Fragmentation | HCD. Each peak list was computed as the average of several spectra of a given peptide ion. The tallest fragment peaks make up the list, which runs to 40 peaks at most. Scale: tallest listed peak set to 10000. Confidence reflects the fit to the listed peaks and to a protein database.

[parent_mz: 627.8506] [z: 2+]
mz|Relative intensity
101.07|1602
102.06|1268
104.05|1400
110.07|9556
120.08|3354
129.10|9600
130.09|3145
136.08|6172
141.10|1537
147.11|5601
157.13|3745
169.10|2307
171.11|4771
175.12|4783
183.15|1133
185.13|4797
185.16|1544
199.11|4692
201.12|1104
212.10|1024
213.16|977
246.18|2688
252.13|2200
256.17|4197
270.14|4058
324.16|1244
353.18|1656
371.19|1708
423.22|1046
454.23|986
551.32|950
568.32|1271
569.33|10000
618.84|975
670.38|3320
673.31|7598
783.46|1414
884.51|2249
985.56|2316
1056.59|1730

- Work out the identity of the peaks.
  147.11 (y1) | 246.18 (y2) | 569.33 (y5) | 670.38 (y6) | 783.46 (y7) | 884.51 (y8) | 985.56 (y9) | 1056.59 (y10) | 199.11 (b2) | 270.14 (b3) | 371.19 (b4) | 129.10 (y1-H2O) | 130.09 (y1-NH3) | 551.32 (y5-H2O) | 568.32 (y11-H2O++) | 252.13 (b3-H2O) | 353.18 (b4-H2O) | 454.23 (b5-H2O) | 171.11 (a2) | 618.84 (precursor-H2O++) | 141.10 (PA-CO internal) | 169.10 (PA internal) | 324.16 (PPE internal) | 423.22 (PPEV internal) | 102.06 (imm. E)

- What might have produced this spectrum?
  TPATTLTPPEVK - confident, 99%

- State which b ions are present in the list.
  b2, b3 and b4.

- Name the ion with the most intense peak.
  The peak at m/z 569.33 is assigned to y5, which represents the last 5 residues (PPEVK), charge 1+.

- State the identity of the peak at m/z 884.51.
  The identity of the m/z 884.51 peak is y8: the last 8 residues (TLTPPEVK), charge 1+.

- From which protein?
  Probable deoxycholate-binding periplasmic protein YgiS (ygiS, Q46863), residues 330 to 341.